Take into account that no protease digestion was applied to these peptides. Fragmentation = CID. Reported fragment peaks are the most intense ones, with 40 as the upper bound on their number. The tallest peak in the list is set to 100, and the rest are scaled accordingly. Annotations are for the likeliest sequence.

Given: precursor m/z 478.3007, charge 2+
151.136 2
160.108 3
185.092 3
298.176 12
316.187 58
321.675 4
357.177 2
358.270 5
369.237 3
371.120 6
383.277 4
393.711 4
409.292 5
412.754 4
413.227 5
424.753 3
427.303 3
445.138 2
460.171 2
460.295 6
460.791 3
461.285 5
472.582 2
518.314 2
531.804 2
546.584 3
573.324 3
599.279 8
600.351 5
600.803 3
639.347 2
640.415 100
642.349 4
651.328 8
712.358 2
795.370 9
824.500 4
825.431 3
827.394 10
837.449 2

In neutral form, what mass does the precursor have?
954.587 Da, found by subtracting 1.00728 from the m/z and multiplying the difference by 2.

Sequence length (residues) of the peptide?
Length: 9 residues.

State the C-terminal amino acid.
The residue is leucine or isoleucine (L/I).

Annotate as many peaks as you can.
b6 (640.415); y3 (316.187); y3-H2O (298.176); b8 (824.500); b8^2 (412.754); b3 (383.277); int. PS (185.092); y6 (573.324); b7^2 (369.237)

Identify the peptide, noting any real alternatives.
RLISGLPSL 0.98

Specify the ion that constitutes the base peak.
Peak m/z 640.415 -> b6: the first 6 residues (RLISGL), charge 1+.

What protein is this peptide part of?
N-alpha-acetyltransferase 25, NatB auxiliary subunit (NAA25, Q14CX7), residues 695 to 703.